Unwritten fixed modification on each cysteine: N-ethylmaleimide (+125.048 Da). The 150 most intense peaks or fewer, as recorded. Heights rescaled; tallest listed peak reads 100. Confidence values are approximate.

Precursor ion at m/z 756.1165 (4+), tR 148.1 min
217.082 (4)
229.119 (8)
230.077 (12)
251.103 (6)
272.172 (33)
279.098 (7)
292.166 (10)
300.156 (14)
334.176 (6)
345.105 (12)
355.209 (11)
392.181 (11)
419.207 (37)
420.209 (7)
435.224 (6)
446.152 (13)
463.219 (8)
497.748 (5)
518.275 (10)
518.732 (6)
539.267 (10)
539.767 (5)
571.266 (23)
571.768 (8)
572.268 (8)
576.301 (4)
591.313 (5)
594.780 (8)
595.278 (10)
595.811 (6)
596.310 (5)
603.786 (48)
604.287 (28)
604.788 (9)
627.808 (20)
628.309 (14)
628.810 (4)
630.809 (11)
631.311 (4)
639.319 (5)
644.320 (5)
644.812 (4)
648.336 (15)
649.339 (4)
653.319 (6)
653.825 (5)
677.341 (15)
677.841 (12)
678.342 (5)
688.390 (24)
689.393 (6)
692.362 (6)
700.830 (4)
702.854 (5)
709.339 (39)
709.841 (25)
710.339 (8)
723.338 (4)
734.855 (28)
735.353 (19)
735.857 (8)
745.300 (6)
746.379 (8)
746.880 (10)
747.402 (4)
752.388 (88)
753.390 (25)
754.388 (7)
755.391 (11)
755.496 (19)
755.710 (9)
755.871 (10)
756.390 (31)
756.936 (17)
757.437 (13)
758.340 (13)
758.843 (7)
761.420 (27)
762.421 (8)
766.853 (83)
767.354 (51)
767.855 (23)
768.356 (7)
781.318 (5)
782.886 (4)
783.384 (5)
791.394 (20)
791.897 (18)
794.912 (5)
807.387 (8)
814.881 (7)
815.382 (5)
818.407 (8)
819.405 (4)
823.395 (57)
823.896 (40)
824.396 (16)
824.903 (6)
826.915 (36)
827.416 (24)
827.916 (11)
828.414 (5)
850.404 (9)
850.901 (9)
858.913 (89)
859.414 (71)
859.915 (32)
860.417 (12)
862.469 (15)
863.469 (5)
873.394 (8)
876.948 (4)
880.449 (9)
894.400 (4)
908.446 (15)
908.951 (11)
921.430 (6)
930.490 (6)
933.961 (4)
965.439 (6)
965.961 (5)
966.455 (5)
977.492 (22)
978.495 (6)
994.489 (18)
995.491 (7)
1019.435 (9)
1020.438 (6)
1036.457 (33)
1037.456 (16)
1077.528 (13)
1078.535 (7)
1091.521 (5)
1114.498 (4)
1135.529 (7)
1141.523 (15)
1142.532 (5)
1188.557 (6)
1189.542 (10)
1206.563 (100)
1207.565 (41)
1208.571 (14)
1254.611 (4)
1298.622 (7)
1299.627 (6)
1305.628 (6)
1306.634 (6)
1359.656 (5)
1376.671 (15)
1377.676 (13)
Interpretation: AVYKGELTDNDVAIDYLM[Oxidation]NQPHVM[Oxidation]PR (prob. 0.99)
Modified residues: oxidation on M18 and oxidation on M24 | Theoretical neutral mass: 3020.4372 Da | Precursor mass error: -0.1 ppm | Explained intensity: 84% | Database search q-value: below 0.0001
Peak annotations: TD internal = 217.082, ID internal = 229.119, DN internal = 230.077, DY-CO internal = 251.103, y2 = 272.172, DY internal = 279.098, YK internal = 292.166, GEL internal = 300.156, b3 = 334.176, DND internal = 345.105, y3-CH4SO = 355.209, IDY internal = 392.181, y3 = 419.207, y3 13C = 420.209, TDND internal = 446.152, AIDY internal = 463.219, y8²⁺ = 497.748, y4 = 518.275, y9-CH4SO²⁺ = 539.267, y9-CH4SO²⁺ 13C = 539.767, y9²⁺ = 571.266, y9²⁺ 13C = 571.768, y9²⁺ 13C2 = 572.268, b11-H2O²⁺ = 594.780, b11-NH3²⁺ = 595.278, y10-CH4SO²⁺ = 595.811, y10-CH4SO²⁺ 13C = 596.310, b11²⁺ = 603.786, b11²⁺ 13C = 604.287, b11²⁺ 13C2 = 604.788, y10²⁺ = 627.808, y10²⁺ 13C = 628.309, y10²⁺ 13C2 = 628.810, b12-NH3²⁺ = 644.812, b6 = 648.336, b6 13C = 649.339, b12²⁺ = 653.319, b12²⁺ 13C = 653.825, y11-CH4SO²⁺ = 677.341, y11-CH4SO²⁺ 13C = 677.841, y11-CH4SO²⁺ 13C2 = 678.342, y6-CH4SO = 688.390, y6-CH4SO 13C = 689.393, y11-NH3²⁺ = 700.830, y11²⁺ = 709.339, y11²⁺ 13C = 709.841, y11²⁺ 13C2 = 710.339, y12-CH4SO²⁺ = 734.855, y12-CH4SO²⁺ 13C = 735.353, y12-CH4SO²⁺ 13C2 = 735.857, y6 = 752.388, y6 13C = 753.390, y6 13C2 = 754.388, y12-NH3²⁺ = 758.340, y12-NH3²⁺ 13C = 758.843, b7 = 761.420, b7 13C = 762.421, y12²⁺ = 766.853, y12²⁺ 13C = 767.354, y12²⁺ 13C2 = 767.855, y12²⁺ 13C3 = 768.356, y13-CH4SO²⁺ = 791.394, y13-CH4SO²⁺ 13C = 791.897, y13-NH3²⁺ = 814.881, y13-NH3²⁺ 13C = 815.382, y13²⁺ = 823.395, y13²⁺ 13C = 823.896, y13²⁺ 13C2 = 824.396, y13²⁺ 13C3 = 824.903, y14-CH4SO²⁺ = 826.915, y14-CH4SO²⁺ 13C = 827.416, y14-CH4SO²⁺ 13C2 = 827.916, y14-CH4SO²⁺ 13C3 = 828.414, y14-NH3²⁺ = 850.404, y14-NH3²⁺ 13C = 850.901, y14²⁺ = 858.913, y14²⁺ 13C = 859.414, y14²⁺ 13C2 = 859.915, y14²⁺ 13C3 = 860.417, b8 = 862.469, b8 13C = 863.469, y7 = 880.449, y15²⁺ = 908.446, y15²⁺ 13C = 908.951, y8-CH4SO = 930.490, y16-CH4SO²⁺ = 933.961, y16²⁺ = 965.961, y16²⁺ 13C = 966.455, b9 = 977.492, b9 13C = 978.495, y8 = 994.489, y8 13C = 995.491, y9-CH4SO = 1077.528, y9-CH4SO 13C = 1078.535, b20²⁺ = 1135.529, y9 = 1141.523, y9 13C = 1142.532, b11-H2O = 1188.557, b11-NH3 = 1189.542, b11 = 1206.563, b11 13C = 1207.565, b11 13C2 = 1208.571, y10 = 1254.611, b12 = 1305.628, b12 13C = 1306.634, b13 = 1376.671, b13 13C = 1377.676

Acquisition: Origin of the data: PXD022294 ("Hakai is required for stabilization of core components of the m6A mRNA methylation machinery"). Derived from Drosophila melanogaster. The sample: strain: S2R+; material: cells; genotype: control knockdown (lacZ dsRNA). Proteins were proteolysed with trypsin. Instrument used: Q Exactive Plus. Fragmentation used: HCD.